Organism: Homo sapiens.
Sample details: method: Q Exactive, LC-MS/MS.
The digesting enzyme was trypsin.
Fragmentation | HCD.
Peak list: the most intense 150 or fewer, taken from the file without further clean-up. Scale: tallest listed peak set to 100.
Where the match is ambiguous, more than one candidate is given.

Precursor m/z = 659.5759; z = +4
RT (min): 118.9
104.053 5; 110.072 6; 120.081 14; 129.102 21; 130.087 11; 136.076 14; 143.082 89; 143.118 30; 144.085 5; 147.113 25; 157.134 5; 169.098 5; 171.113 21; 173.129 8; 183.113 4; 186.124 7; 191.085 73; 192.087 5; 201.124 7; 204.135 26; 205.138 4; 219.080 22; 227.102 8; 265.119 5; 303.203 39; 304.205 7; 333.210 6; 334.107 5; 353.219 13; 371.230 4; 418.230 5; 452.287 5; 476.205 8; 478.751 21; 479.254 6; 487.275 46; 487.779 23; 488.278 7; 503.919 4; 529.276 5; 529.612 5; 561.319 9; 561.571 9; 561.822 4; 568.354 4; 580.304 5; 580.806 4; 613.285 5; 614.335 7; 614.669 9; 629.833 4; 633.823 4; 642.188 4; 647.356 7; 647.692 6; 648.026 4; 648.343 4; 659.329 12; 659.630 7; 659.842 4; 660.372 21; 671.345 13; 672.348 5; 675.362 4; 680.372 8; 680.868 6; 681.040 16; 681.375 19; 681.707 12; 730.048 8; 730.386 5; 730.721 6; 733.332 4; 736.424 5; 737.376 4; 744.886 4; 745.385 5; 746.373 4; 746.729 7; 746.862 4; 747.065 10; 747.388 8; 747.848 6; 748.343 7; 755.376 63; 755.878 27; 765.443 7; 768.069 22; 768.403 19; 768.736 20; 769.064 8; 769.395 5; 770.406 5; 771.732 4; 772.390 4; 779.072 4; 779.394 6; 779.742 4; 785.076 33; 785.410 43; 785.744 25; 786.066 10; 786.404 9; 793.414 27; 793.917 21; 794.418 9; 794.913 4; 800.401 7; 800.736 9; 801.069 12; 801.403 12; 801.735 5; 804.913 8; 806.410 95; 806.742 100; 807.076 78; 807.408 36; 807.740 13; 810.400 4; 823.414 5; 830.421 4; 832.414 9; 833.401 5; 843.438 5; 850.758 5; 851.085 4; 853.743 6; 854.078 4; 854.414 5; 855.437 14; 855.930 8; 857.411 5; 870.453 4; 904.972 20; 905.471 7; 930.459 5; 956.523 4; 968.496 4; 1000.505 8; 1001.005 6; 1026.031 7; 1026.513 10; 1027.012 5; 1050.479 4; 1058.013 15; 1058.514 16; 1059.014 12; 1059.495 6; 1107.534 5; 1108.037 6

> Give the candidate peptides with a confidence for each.
SMDNM[+15.9949]TVRVPETVADARQSIDVGK (confidence 99%)

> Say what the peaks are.
ion	m/z
y1	147.113
y2	204.135
y3	303.203
y4	418.230
y9++	487.275
y11++	580.304
y13++	680.372
y14++	744.886
y15++	793.414
y15+++	529.276
y17+++	614.335
y18+++	647.356
y19+++	681.040
y20+++	730.048
y21+++	768.069
y22+++	806.410
b2	219.080
b3	334.107
b8++	476.205
b9	1050.479
y1-H2O	129.102
y1-NH3	130.087
y2-H2O	186.124
y9-NH3	956.523
a2	191.085
internal-VA-CO	143.118
internal-VA	171.113
internal-TV-CO	173.129
internal-TV-H2O	183.113
internal-TV	201.124
internal-PE	227.102
internal-PETVAD	613.285
M immonium	104.053
a2 isotope	192.087
y2 isotope	205.138
y3 isotope	304.205
y9++ isotope	487.779
y9++ 2nd isotope	488.278
y15+++ isotope	529.612
y11++ isotope	580.806
y17+++ isotope	614.669
y18+++ isotope	647.692
y18+++ 2nd isotope	648.026
y13++ isotope	680.868
y19+++ isotope	681.375
y19+++ 2nd isotope	681.707
y20+++ isotope	730.386
y20+++ 2nd isotope	730.721
y14++ isotope	745.385
y21+++ isotope	768.403
y21+++ 2nd isotope	768.736
y21+++ 3rd isotope	769.064
y15++ isotope	793.917
y15++ 2nd isotope	794.418
y15++ 3rd isotope	794.913
y22+++ isotope	806.742
y22+++ 2nd isotope	807.076
y22+++ 3rd isotope	807.408

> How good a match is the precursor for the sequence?
theoretical_mz=659.5758; error=+0.1 ppm.

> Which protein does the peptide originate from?
Adrenodoxin, mitochondrial (FDX1, P10109), residues 159 to 182.

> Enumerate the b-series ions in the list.
b2, b3, b8 and b9.

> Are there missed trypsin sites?
2, C-terminal to R8 and R17.